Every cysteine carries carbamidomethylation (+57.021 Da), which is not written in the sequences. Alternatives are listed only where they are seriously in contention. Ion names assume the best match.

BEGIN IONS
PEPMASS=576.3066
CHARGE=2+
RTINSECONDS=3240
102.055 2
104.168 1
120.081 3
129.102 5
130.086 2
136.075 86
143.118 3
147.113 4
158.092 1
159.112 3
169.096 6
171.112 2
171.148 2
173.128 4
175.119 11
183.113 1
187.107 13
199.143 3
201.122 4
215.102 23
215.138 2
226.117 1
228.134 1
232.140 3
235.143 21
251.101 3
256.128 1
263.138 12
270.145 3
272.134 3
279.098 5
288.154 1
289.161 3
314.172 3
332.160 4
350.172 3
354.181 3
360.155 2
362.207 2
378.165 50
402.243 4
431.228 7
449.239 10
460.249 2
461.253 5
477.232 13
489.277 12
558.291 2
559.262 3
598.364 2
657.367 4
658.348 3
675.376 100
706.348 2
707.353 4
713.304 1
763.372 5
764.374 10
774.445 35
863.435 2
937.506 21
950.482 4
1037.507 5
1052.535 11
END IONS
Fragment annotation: [(675.376, "y6"), (136.075, "imm Y"), (378.165, "b3"), (774.445, "y7"), (215.102, "b2"), (937.506, "y8"), (235.143, "internal YV-CO"), (187.107, "a2"), (477.232, "b4"), (489.277, "y4"), (263.138, "internal YV"), (1052.535, "y9"), (175.119, "y1"), (449.239, "a4"), (279.098, "internal DY"), (201.122, "internal SI"), (402.243, "y3"), (173.128, "internal SI-CO"), (657.367, "y6-H2O"), (251.101, "internal DY-CO"), (270.145, "internal SSI-H2O"), (289.161, "y2"), (272.134, "y2-NH3"), (658.348, "y6-NH3"), (350.172, "a3"), (199.143, "internal VV"), (171.148, "internal VV-CO"), (360.155, "b3-H2O"), (362.207, "internal YVV"), (460.249, "y8-H2O++"), (558.291, "b5-H2O"), (183.113, "internal SI-H2O"), (158.092, "y1-NH3"), (228.134, "internal IN"), (288.154, "internal SSI")]
Potential peptides:
  VDYVVSSINR | 99%
Error: +0.4 ppm
Backbone bonds with an ion: 8 of 9
From protein: Ribonuclease (AXG93_1027s1120, A0A176W327)
Species: Marchantia polymorpha
Precursor neutral mass: 1150.599 Da
Stretches of unproven order: V5-S6

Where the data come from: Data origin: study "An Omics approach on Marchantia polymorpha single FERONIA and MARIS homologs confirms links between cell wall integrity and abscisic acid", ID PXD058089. The sample analysed here came from Marchantia polymorpha. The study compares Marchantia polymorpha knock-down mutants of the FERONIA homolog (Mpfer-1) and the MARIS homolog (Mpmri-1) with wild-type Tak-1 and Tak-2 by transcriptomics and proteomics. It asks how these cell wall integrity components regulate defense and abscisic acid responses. Recorded for this sample: run type: fraction series; material: thallus with rhizoids; pooled conditions: Tak-1, Tak-2, Mpfer-1, Mpmri-1; extract: strong cation exchange fractionation; fraction: SCX fraction 6. enzyme=trypsin. Instrument = Q Exactive Plus; fragmentation = HCD.